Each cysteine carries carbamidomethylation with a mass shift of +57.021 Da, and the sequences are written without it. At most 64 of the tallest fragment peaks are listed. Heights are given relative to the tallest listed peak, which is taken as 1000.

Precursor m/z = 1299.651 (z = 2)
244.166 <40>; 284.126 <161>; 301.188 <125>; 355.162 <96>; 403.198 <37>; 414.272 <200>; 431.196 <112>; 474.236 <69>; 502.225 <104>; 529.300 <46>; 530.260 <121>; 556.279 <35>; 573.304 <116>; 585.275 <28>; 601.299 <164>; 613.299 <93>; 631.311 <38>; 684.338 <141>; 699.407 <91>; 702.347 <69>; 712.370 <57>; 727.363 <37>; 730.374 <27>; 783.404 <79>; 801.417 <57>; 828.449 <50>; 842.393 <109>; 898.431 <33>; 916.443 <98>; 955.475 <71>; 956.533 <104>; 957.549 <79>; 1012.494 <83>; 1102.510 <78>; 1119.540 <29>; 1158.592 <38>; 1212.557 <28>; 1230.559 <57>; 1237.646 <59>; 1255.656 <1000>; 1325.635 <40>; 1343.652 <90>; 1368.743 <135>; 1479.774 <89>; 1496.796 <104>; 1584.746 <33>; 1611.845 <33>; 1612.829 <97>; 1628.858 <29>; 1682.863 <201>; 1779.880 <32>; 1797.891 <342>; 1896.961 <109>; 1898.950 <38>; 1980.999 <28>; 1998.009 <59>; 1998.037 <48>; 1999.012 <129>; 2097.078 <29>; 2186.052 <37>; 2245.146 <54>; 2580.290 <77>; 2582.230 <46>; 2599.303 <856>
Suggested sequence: APADFVTVDADQIPSDKEGLDIGPK
Estimated confidence: 0.98
Runners-up: none found
Molecular formula: C114H180N28O41
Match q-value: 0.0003
Precursor neutral mass: 2597.287 Da
Residues whose order the peaks leave open: A1-D4, A10-D11, P14-K17, G19-L20, P24-K25
Fragment matches: 244.166: y2 | 301.188: y3 | 414.272: y4 | 529.300: y5 | 699.407: y7 | 828.449: y8 | 1255.656: y12 | 1368.743: y13 | 1496.796: y14 | 1682.863: y16 | 1797.891: y17 | 1896.961: y18 | 1998.009: y19 | 2097.078: y20 | 355.162: b4 | 601.299: b6 | 702.347: b7 | 801.417: b8 | 916.443: b9 | 1102.510: b11 | 1230.559: b12 | 1343.652: b13 | 1237.646: y12-H2O | 1479.774: y14-NH3 | 1779.880: y17-H2O | 684.338: b7-H2O | 783.404: b8-H2O | 898.431: b9-H2O | 1212.557: b12-H2O | 1325.635: b13-H2O | 573.304: a6 | 284.126: PAD internal | 431.196: PADF internal | 530.260: PADFV internal | 631.311: PADFVT internal | 1999.012: y19 13C

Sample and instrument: The sample under study is from Streptomyces rimosus subsp. rimosus. Sample conditions: material: cells. Digestion enzyme: trypsin. The instrument was Q Exactive HF. Fragment m/z values are singly charged equivalents where a charge could be assigned, and as recorded otherwise.